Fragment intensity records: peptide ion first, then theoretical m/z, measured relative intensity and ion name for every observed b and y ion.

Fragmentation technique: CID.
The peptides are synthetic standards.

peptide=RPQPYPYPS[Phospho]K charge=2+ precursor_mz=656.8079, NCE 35
[
254.161=16.0 (b2)
314.111=18.0 (y2)
321.672=4.0 (b5++)
336.144=8.0 (y5++)
370.198=15.0 (b6++)
382.220=5.0 (b3)
411.164=20.0 (y3)
451.730=2.0 (b7++)
466.202=7.0 (y7++)
479.272=1.0 (b4)
500.256=12.0 (b8++)
530.231=7.0 (y8++)
574.227=4.0 (y4)
578.757=21.0 (y9++)
583.755=33.0 (b9++)
642.336=74.0 (b5)
671.280=15.0 (y5)
739.389=2.0 (b6)
834.343=9.0 (y6)
902.452=100.0 (b7)
931.396=11.0 (y7)
999.505=7.0 (b8)
1059.455=5.0 (y8)
1156.507=3.0 (y9)
]

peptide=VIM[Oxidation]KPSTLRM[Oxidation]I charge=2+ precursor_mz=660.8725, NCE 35
[
360.195=17.9 (b3)
435.238=3.6 (y3)
443.757=3.6 (b8++)
481.279=7.1 (y8++)
488.290=7.1 (b4)
548.323=7.1 (y4)
554.796=25.0 (y9++)
585.343=7.1 (b5)
595.325=17.9 (b10++)
611.338=10.7 (y10++)
833.455=100.0 (y7)
886.507=3.6 (b8)
961.550=14.3 (y8)
1108.585=3.6 (y9)
]

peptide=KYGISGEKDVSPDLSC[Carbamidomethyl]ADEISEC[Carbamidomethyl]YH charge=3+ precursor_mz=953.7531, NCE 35
[
292.166=2.0 (b2)
319.140=6.0 (y2)
462.271=13.0 (b4)
479.171=19.0 (y3)
489.748=5.0 (b9++)
526.703=1.0 (y8++)
539.282=5.0 (b10++)
549.303=7.0 (b5)
562.222=2.0 (y9++)
582.798=8.0 (b11++)
606.325=3.0 (b6)
608.213=15.0 (y4)
631.325=4.0 (b12++)
642.237=7.0 (y10++)
685.753=3.0 (y11++)
688.838=46.0 (b13++)
695.245=100.0 (y5)
735.367=17.0 (b7)
742.295=3.0 (y12++)
745.380=35.0 (b14++)
788.896=30.0 (b15++)
808.329=47.0 (y6)
848.335=75.0 (y14++)
863.462=12.0 (b8)
868.912=33.0 (b16++)
891.851=35.0 (y15++)
904.430=40.0 (b17++)
937.372=41.0 (y7)
941.385=7.0 (y16++)
961.944=15.0 (b18++)
978.489=16.0 (b9)
1026.465=51.0 (b19++)
1052.399=63.0 (y8)
1062.946=14.0 (y18++)
1077.557=40.0 (b10)
1083.007=82.0 (b20++)
1123.436=59.0 (y9)
1126.523=24.0 (b21++)
1127.467=12.0 (y19++)
1155.978=11.0 (y20++)
1164.589=60.0 (b11)
1191.044=19.0 (b22++)
1199.494=32.0 (y21++)
1256.036=4.0 (y22++)
1261.642=2.0 (b12)
1271.060=14.0 (b23++)
1283.467=40.0 (y10)
1284.547=61.0 (y23++)
1352.591=53.0 (b24++)
1366.078=53.0 (y24++)
1370.499=52.0 (y11)
1376.669=10.0 (b13)
1483.583=24.0 (y12)
1489.753=9.0 (b14)
1576.785=4.0 (b15)
1598.610=4.0 (y13)
1695.662=10.0 (y14)
1782.695=5.0 (y15)
]

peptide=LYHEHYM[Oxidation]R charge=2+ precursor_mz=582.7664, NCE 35
[
322.154=4.0 (y2)
414.214=18.0 (b3)
444.693=100.0 (y6++)
485.218=10.0 (y3)
526.224=18.0 (y7++)
543.256=14.0 (b4)
622.277=27.0 (y4)
680.315=6.0 (b5)
751.319=30.0 (y5)
843.378=5.0 (b6)
888.378=14.0 (y6)
990.414=3.0 (b7)
]

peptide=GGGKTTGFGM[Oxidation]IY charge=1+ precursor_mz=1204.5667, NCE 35
[
401.214=2.1 (b5)
502.262=9.4 (b6)
559.283=11.5 (b7)
646.291=1.0 (y5)
703.312=6.2 (y6)
706.352=41.7 (b8)
763.373=14.6 (b9)
804.360=14.6 (y7)
905.407=18.8 (y8)
910.409=24.0 (b10)
1023.493=100.0 (b11)
1033.502=6.2 (y9)
1090.524=15.6 (y10)
1147.545=1.0 (y11)
]

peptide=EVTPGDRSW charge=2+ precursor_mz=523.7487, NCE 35
[
205.097=5.0 (y1)
229.118=5.0 (b2)
292.129=2.0 (y2)
330.166=9.0 (b3)
359.169=100.0 (y6++)
409.693=51.0 (y7++)
421.704=2.0 (b8++)
448.230=5.0 (y3)
459.227=1.0 (y8++)
563.257=2.0 (y4)
620.279=4.0 (y5)
717.331=56.0 (y6)
818.379=15.0 (y7)
842.400=2.0 (b8)
]

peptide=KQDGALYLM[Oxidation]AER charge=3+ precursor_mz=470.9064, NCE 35
[
175.119=7.0 (y1)
261.621=13.0 (y4++)
304.162=16.0 (y2)
307.169=5.0 (b6++)
318.163=49.0 (y5++)
372.188=2.0 (b3)
375.199=65.0 (y3)
388.701=41.0 (b7++)
399.694=69.0 (y6++)
429.209=2.0 (b4)
445.243=43.0 (b8++)
456.236=9.0 (y7++)
500.246=22.0 (b5)
518.760=47.0 (b9++)
520.266=8.0 (y9++)
522.234=100.0 (y4)
554.279=22.0 (b10++)
577.779=2.0 (y10++)
613.330=63.0 (b6)
618.800=23.0 (b11++)
635.318=58.0 (y5)
641.808=2.0 (y11++)
776.394=53.0 (b7)
798.381=16.0 (y6)
889.478=6.0 (b8)
]